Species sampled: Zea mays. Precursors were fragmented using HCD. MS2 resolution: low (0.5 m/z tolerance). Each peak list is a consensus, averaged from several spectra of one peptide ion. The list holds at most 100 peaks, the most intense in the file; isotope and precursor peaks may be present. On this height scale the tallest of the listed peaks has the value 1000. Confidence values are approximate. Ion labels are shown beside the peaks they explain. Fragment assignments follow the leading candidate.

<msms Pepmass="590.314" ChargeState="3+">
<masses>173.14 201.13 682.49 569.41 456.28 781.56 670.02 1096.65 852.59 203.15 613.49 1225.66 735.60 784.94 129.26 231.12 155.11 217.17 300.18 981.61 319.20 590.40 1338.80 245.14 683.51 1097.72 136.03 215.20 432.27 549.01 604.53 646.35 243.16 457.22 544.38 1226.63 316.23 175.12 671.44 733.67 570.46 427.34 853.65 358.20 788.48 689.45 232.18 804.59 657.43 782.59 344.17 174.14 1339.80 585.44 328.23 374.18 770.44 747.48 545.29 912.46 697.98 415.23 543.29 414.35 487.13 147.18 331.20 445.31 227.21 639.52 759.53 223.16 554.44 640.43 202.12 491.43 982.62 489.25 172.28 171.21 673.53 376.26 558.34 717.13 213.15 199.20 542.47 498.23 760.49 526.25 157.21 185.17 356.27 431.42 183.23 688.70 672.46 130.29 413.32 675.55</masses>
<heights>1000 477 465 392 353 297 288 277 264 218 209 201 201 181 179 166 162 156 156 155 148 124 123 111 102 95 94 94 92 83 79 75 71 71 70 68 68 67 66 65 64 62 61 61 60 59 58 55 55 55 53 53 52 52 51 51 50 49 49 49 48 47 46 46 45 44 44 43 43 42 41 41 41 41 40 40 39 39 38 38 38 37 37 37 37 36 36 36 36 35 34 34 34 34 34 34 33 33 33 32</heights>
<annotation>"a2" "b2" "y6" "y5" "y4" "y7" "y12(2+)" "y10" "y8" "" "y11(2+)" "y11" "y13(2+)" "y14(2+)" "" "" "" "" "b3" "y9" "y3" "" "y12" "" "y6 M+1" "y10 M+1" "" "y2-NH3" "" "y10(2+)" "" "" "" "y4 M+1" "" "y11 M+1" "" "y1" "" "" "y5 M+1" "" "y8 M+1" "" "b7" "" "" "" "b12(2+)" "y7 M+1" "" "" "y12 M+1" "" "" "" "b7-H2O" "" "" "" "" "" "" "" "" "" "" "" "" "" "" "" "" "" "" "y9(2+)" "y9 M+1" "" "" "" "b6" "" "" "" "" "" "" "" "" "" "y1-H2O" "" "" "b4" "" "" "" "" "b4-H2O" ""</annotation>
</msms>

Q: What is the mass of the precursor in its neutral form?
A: M = (m/z − 1.00728) × 3 = 1767.920 Da.

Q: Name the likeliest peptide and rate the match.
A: TVVMLEDEAVILHSGR
ID confidence: high, 99%

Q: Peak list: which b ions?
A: b2, b3, b4, b6, b7 and b12.

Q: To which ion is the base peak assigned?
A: m/z: 173.14 | Ion: a2 | Description: the first 2 residues (TV), charge 1+, minus CO